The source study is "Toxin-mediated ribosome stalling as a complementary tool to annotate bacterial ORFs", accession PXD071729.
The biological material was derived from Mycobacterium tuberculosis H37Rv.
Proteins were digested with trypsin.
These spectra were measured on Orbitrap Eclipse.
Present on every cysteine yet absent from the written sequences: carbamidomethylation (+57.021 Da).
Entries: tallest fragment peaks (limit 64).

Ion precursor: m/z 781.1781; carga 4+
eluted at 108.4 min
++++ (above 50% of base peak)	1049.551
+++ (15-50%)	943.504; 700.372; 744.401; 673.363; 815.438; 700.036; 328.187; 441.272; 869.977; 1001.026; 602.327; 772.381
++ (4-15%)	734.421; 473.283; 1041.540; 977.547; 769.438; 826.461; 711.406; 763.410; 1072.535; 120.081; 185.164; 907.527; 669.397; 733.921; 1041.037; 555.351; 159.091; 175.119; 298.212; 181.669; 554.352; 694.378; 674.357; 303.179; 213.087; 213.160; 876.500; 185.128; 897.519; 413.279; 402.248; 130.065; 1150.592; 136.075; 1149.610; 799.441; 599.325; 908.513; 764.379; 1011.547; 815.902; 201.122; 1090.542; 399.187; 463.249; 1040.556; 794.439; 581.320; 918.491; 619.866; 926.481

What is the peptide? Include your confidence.
IALIANDLTVPDFSNAEVERPLAVSLPTR
Assignment confidence: firm

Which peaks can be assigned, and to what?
{"imm. F": 120.081, "y1": 175.119, "b2": 185.128, "int TV": 201.122, "int PD": 213.087, "b3": 298.212, "y11^2": 619.866, "y12^2": 669.397, "b7-17": 694.378, "y19^3": 700.036, "y19^3 isotope": 700.372, "b7": 711.406, "y13^2": 733.921, "y13^2 isotope": 734.421, "y14^2": 769.438, "y15^2": 826.461, "y16^2": 869.977, "b9-18": 907.527, "b9-17": 908.513, "y17^2": 943.504, "y18^2": 1001.026, "y19-17^2": 1041.037, "y19-17^2 isotope": 1041.540, "y19^2": 1049.551, "y21^2": 1149.610}

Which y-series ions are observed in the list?
y1, y11, y12, y13, y14, y15, y16, y17, y18, y19 and y21.

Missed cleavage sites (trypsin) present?
Missed sites: 0.